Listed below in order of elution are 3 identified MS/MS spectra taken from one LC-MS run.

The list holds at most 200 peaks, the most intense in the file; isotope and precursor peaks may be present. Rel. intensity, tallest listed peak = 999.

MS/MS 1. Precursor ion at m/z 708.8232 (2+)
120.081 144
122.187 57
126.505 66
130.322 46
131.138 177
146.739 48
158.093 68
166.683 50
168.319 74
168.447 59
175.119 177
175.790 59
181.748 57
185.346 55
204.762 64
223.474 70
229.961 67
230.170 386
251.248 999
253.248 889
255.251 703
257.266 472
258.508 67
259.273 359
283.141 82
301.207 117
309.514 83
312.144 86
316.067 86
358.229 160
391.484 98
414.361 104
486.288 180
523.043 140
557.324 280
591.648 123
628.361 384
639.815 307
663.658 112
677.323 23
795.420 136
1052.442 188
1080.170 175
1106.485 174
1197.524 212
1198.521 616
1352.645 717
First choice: [+229.1629]-AGQAAFGNM[+15.9949]C[+45.9877]R
Certainty: 0.90
Annotation: F immonium 120.08; tag reporter 131.14; y1-NH3+ 158.09; y1+ 175.12; cleaved tag 230.17; b1+ 301.21; b2+ 358.23; b3+ 486.29; b4+ 557.32; b5+ 628.36; y10-CH4SO+ 1052.44

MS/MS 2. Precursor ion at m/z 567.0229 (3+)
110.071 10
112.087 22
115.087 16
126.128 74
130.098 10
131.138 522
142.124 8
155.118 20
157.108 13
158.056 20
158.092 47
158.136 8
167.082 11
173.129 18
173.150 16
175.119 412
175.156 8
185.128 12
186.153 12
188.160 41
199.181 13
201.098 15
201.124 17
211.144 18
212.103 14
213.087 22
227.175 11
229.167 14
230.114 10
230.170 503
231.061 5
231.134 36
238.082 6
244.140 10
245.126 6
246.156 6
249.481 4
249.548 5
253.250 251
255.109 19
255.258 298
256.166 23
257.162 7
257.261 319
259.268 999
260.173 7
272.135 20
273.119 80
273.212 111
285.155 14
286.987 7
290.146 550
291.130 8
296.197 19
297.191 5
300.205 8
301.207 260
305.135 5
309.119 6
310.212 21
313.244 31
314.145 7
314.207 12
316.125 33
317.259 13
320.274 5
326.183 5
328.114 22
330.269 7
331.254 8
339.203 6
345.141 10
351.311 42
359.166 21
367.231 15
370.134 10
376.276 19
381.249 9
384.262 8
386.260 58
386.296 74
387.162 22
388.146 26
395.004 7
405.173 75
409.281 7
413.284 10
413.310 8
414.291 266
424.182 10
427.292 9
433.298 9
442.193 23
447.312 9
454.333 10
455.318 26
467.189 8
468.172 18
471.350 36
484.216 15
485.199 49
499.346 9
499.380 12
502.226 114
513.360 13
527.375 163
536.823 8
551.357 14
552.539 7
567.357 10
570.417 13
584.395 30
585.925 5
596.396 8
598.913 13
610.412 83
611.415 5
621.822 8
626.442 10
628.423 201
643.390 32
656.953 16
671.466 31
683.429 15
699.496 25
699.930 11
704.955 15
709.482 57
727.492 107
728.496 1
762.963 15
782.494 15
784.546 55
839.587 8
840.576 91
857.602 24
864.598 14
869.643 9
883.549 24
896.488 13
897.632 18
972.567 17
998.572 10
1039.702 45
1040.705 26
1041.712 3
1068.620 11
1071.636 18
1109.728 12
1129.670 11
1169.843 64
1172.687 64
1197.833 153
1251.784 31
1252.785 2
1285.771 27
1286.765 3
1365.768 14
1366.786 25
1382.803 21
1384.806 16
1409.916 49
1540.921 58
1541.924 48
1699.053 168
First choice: (tmt)-AILTVLK(tmt)PDDR
Certainty: 0.99
Matched intensity: 59%
Order not shown by the fragments: none
Annotation: R-NH3 immonium 112.09; tag reporter 126.13; tag reporter 131.14; y1-H2O+ 157.11; y1-NH3+ 158.09; int. TV-CO 173.13; y1+ 175.12; int. IL-CO 199.18; int. TV 201.12; int. PD 213.09; int. IL 227.18; cleaved tag 230.17; int. DD 231.06; y2-H2O+ 272.14; y2-NH3+ 273.12; a1+ 273.21; y2+ 290.15; int. LTV-H2O 296.20; b1+ 301.21; int. LTV 314.21; int. PDD 328.11; a2+ 386.30; y3-H2O+ 387.16; y3-NH3+ 388.15; y3+ 405.17; b2+ 414.29; int. ILTV 427.29; int. K(tmt)P 455.32; int. LK(tmt) 471.35; y4-H2O+ 484.22; y4-NH3+ 485.20; a3+ 499.38; y4+ 502.23; b3+ 527.38; int. VLK(tmt) 570.42; b4-H2O+ 610.41; b4-H2O+ isotope 611.42; b4+ 628.42; y9++ 643.39; int. TVLK(tmt) 671.47; int. LK(tmt)PD 683.43; a5+ 699.50; y10++ 699.93; b5-H2O+ 709.48; b5+ 727.49; b5+ isotope 728.50; b6+ 840.58; y6+ 972.57; y7+ 1071.64; a7+ 1169.84; y8+ 1172.69; b7+ 1197.83; y9+ 1285.77; y9+ isotope 1286.77; b9+ 1409.92; prec+ 1699.05

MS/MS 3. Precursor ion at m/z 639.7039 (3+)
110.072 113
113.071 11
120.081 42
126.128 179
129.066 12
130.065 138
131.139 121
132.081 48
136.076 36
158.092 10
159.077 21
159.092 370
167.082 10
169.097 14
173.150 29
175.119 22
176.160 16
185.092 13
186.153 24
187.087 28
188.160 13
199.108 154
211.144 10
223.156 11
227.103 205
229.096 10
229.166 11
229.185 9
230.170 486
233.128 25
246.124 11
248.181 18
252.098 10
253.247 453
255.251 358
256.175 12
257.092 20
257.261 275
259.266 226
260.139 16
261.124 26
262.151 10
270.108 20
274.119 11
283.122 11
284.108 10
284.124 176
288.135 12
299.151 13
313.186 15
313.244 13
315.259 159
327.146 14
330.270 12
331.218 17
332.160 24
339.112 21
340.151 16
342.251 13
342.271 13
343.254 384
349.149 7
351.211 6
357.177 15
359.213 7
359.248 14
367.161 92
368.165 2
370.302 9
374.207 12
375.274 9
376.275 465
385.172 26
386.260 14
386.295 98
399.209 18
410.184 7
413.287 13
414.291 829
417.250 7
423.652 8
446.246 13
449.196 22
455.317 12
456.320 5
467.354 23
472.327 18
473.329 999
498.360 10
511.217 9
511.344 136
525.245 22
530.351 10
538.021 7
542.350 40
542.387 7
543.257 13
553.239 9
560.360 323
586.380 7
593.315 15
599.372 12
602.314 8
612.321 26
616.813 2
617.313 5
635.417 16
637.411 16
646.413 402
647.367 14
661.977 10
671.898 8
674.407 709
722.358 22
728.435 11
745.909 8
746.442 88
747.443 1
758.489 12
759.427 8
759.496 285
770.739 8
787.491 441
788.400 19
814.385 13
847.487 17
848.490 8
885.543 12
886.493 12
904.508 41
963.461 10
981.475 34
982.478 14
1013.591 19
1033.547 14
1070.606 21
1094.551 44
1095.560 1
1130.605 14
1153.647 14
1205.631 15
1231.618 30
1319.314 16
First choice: (tmt)-LAPYLPEGTWSPK(tmt)
Certainty: 0.99
Matched intensity: 72%
Protein: Regulatory particle non-ATPase (KIW84_070623, A0A9D4ZTU3)
Order not shown by the fragments: none
Annotation: tag reporter 126.13; tag reporter 131.14; Y immonium 136.08; int. GT 159.08; W immonium 159.09; int. SP-H2O 167.08; int. AP 169.10; int. SP 185.09; int. PE-CO 199.11; int. LP 211.14; int. PE 227.10; cleaved tag 230.17; int. PY-CO 233.13; int. WS-CO 246.12; int. TW-CO 260.14; int. PY 261.12; int. WS 274.12; int. PEG 284.12; int. TW 288.14; a1+ 315.26; int. APY 332.16; b1+ 343.25; y1-NH3+ 359.25; int. PYL 374.21; y1+ 376.28; int. PEGT 385.17; a2+ 386.30; b2+ 414.29; y2-H2O+ 455.32; y2-H2O+ isotope 456.32; y2+ 473.33; b3+ 511.34; y3-H2O+ 542.35; y3+ 560.36; a4+ 646.41; b4+ 674.41; y4-H2O+ 728.44; y4+ 746.44; y4+ isotope 747.44; a5+ 759.50; b5+ 787.49; y5+ 847.49; y5+ isotope 848.49; y6-H2O+ 886.49; y6+ 904.51; b7+ 1013.59; y7+ 1033.55; b8+ 1070.61; y8+ 1130.61; b9-H2O+ 1153.65

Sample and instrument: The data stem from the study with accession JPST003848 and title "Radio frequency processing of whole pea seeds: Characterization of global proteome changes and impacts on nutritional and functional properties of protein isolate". Species sampled: Lathyrus oleraceus subsp. oleraceus. Protein cleavage by trypsin. Instrument for these spectra: Q Exactive.